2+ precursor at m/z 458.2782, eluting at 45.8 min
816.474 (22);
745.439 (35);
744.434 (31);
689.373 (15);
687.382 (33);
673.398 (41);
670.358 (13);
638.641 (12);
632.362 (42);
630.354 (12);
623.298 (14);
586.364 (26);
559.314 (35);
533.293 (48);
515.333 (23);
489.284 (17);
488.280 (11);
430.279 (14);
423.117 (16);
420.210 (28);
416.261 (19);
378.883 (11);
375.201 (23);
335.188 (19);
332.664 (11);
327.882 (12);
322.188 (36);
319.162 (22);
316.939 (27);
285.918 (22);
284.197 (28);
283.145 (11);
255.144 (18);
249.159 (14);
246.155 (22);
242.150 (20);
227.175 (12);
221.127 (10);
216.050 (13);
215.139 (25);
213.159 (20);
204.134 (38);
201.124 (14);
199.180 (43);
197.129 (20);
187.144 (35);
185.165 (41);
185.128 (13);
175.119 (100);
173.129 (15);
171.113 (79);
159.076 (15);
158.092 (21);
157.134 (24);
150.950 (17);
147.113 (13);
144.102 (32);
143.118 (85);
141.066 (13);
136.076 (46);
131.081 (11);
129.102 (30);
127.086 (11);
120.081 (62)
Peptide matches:
#1 VAIVITDGK, confident, 99%
Elemental formula: C41H74N10O13 | Precursor mass error: -2.0 ppm | Bond coverage: 8 of 8 | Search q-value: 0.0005 | From protein: C-type lectin domain-containing protein (PTSG_10931, F2URF2) | Protein positions: 289-297 | Organism: Salpingoeca rosetta | Precursor neutral mass: 914.542 Da
Annotated peaks:
| m/z | ion |
|---|---|
| 143.118 | a_2 |
| 171.113 | b_2 |
| 533.293 | y_5 |
| 632.362 | y_6 |
| 204.134 | y_2 |
| 745.439 | y_7 |
| 129.102 | y_1-H2O |
| 420.210 | y_4 |
| 284.197 | b_3 |
| 816.474 | y_8 |
| 319.162 | y_3 |
| 147.113 | y_1 |

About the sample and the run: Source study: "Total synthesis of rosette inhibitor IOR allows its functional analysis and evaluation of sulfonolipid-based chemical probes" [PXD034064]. Protease used: trypsin.